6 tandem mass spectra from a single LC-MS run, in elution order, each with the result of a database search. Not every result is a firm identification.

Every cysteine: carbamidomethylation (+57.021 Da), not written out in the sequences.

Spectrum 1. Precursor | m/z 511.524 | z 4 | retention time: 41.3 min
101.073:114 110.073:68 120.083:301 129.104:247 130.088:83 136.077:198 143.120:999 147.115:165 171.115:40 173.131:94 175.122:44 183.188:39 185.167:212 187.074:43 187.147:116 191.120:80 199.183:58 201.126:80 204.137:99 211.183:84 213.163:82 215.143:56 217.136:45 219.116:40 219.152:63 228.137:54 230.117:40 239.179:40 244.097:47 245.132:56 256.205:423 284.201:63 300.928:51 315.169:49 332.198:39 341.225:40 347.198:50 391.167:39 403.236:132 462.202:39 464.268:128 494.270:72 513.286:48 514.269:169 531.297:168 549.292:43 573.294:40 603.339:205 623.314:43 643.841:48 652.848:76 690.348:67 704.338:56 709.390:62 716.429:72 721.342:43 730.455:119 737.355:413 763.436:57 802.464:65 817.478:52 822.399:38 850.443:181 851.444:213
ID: KTDEVMKPFYGTIQAQGK at M+2 (confidence 90%)
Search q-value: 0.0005
Measured neutral mass: 2042.067 Da (M+2 peak)
Peaks accounted for: 120.083 [Imm-F] | 129.104 [y1-H2O] | 136.077 [Imm-Y] | 514.269 [y5-NH3] | 531.297 [y5] | 147.115 [y1] | 403.236 [y4] | 101.073 [Imm-Q] | 204.137 [y2] | 130.088 [y1-NH3] | 690.348 [b12-H2O++] | 704.338 [b6] | 315.169 [y3-NH3] | 573.294 [b5] | 332.198 [y3]

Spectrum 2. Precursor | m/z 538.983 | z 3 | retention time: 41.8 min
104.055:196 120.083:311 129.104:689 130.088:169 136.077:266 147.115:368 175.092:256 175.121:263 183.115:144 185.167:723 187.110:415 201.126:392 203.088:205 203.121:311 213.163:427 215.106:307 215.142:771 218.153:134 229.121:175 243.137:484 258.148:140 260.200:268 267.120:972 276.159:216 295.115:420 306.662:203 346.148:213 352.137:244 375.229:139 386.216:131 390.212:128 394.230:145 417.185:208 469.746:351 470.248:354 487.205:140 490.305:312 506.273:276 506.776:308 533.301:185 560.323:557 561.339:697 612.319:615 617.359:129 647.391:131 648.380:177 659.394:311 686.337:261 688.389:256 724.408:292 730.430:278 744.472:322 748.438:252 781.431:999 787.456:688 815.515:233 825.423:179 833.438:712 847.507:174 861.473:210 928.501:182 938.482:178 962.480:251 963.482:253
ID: KAPQM(+15.99)NLATAQAILK at M+1 (confidence 30%); or something unlisted (confidence 70%)
Measured neutral mass: 1613.927 Da (M+1 peak)
Peaks accounted for: 612.319 [b12-H2O++] | 147.115 [y1] | 744.472 [y7] | 260.200 [y2] | 686.337 [b6] | 104.055 [Imm-M] | 130.088 [y1-NH3] | 183.115 [b2-NH3]

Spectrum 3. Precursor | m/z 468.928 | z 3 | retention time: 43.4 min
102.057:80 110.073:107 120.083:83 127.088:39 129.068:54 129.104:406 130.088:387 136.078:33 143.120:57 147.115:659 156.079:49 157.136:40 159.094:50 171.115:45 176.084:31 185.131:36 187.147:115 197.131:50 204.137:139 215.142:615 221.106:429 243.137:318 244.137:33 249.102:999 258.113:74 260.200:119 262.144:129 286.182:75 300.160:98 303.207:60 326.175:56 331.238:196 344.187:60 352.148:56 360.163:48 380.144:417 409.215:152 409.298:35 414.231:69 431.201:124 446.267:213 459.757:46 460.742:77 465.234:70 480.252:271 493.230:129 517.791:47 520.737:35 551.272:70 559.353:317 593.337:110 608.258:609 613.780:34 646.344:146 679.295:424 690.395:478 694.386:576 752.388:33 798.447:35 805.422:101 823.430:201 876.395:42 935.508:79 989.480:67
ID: IGAEVHD(-18.01)GDLLVGK (confidence 45%); or IGAEVHDGD(-18.01)LLVGK (confidence 45%); or something unlisted (confidence 10%)
Measured neutral mass: 1403.762 Da
Peaks accounted for for the first candidate: 147.115 [y1] | 129.104 [y1-H2O] | 130.088 [y1-NH3] | 646.344 [y13++] | 204.137 [y2] | 110.073 [Imm-H] | 102.057 [Imm-E] | 935.508 [y9] | 286.182 [y3-NH3] | 989.480 [b10] | 303.207 [y3] | 143.120 [a2] | 517.791 [y10++] | 171.115 [b2] | 876.395 [b9] | 798.447 [y8]

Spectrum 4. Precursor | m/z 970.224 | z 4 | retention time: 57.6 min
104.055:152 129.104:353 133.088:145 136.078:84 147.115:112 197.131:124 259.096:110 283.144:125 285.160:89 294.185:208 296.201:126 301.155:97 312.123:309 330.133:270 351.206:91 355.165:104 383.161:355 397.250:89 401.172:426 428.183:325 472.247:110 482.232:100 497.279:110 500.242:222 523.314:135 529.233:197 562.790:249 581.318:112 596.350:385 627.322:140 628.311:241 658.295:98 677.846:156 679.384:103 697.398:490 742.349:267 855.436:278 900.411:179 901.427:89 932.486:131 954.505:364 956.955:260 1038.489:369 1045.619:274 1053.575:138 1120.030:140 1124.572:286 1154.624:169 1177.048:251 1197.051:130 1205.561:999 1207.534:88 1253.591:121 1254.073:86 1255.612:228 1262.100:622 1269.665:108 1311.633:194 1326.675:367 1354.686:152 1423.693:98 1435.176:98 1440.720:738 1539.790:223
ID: DGKPVVTPSQDMVLGNYYLTMEEEQREGEGMVFK at M+1 (confidence 90%)
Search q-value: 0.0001
Measured neutral mass: 3876.867 Da (M+1 peak)
Peaks accounted for: 1205.561 [y20++] | 1262.100 [y21++] | 697.398 [b7] | 596.350 [b6] | 1038.489 [y17++] | 129.104 [y1-H2O] | 428.183 [internal PSQD] | 1124.572 [b11] | 956.955 [y16++] | 1177.048 [y19++] | 562.790 [b11++] | 628.311 [b12++] | 1255.612 [b12] | 294.185 [y2] | 1311.633 [y22++] | 900.411 [y15++] | 677.846 [b13++] | 104.055 [Imm-M] | 1354.686 [b13] | 1120.030 [y18++] | 1197.051 [y20-NH3++] | 296.201 [internal PVV] | 283.144 [b3-H2O] | 197.131 [y3++] | 1253.591 [y21-NH3++] | 147.115 [y1] | 581.318 [y5] | 497.279 [b5] | 259.096 [internal EE] | 679.384 [b7-H2O] | 658.295 [internal PSQDMV] | 301.155 [b3] | 285.160 [internal LGN] | 397.250 [internal PVVT] | 136.078 [Imm-Y]

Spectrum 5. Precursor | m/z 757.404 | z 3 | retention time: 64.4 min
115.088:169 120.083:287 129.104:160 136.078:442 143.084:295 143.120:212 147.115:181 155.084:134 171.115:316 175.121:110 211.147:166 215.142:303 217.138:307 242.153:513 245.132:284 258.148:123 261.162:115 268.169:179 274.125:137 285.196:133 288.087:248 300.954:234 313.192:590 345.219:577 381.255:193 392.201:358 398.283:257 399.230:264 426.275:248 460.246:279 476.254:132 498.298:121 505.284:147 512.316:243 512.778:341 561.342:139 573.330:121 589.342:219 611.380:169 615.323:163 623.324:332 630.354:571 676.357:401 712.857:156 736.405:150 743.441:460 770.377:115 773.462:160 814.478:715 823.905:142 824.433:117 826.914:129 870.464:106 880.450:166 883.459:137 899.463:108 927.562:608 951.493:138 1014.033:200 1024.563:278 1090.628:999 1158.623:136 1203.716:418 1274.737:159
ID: PFFILLDGVEDPHNLGSIMR (confidence 90%)
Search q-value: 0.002
Measured neutral mass: 2269.190 Da
Peptide ends: one end was not made by the enzyme
Peaks accounted for: 392.201 [b3] | 512.778 [y9++] | 217.138 [a2] | 120.083 [Imm-F] | 245.132 [b2] | 712.857 [y13++] | 505.284 [b4] | 883.459 [y16++] | 826.914 [y15++] | 770.377 [y14++] | 175.121 [y1]

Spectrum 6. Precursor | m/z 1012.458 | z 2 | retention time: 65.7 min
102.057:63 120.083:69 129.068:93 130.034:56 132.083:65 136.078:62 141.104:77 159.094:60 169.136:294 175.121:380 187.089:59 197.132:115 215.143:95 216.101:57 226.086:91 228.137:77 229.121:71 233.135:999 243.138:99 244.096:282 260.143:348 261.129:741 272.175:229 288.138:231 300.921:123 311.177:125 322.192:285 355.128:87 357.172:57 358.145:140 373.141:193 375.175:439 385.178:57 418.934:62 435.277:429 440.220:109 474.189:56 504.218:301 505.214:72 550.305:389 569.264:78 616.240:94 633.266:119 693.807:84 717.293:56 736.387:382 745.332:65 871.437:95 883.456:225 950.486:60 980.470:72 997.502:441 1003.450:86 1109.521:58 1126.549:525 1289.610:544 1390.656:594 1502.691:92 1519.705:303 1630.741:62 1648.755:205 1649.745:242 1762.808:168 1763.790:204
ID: M(+15.99)LNEETYENFWDLFR at M+1 (confidence 99%)
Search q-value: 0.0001
Measured neutral mass: 2022.901 Da (M+1 peak)
Peaks accounted for: 233.135 [a2] | 261.129 [b2] | 1390.656 [y10] | 1289.610 [y9] | 1126.549 [y8] | 997.502 [y7] | 375.175 [b3] | 435.277 [y3] | 550.305 [y4] | 736.387 [y5] | 175.121 [y1] | 1519.705 [y11] | 504.218 [b4] | 322.192 [y2] | 244.096 [internal NE] | 1649.745 [y12 isotope] | 883.456 [y6] | 1648.755 [y12] | 373.141 [internal NEE] | 1762.808 [y13] | 358.145 [b3-NH3] | 311.177 [b3-CH4SO] | 633.266 [b5] | 197.132 [b2-CH4SO] | 440.220 [b4-CH4SO] | 616.240 [b5-NH3] | 1502.691 [y11-NH3] | 226.086 [internal NE-H2O] | 355.128 [internal NEE-H2O] | 1003.450 [precursor-NH3++] | 569.264 [b5-CH4SO] | 228.137 [internal LN] | 980.470 [y7-NH3] | 229.121 [internal DL] | 120.083 [Imm-F] | 102.057 [Imm-E] | 1630.741 [y12-H2O] | 136.078 [Imm-Y] | 159.094 [Imm-W] | 1109.521 [y8-NH3] | 216.101 [internal NE-CO] | 474.189 [internal NEET] | 717.293 [b6-NH3]

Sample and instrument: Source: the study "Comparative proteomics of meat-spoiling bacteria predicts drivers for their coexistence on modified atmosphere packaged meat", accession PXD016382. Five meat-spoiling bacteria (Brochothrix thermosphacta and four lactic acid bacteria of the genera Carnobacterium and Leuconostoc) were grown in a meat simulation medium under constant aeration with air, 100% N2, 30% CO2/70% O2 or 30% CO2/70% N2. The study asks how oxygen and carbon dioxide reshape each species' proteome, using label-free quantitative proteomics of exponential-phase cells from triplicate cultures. Recorded for this sample: material: bacterial cells; medium: meat simulation medium; time: exponential growth phase. Cleavage enzyme: trypsin. The spectra come from Q Exactive HF-X, and fragmentation was by HCD.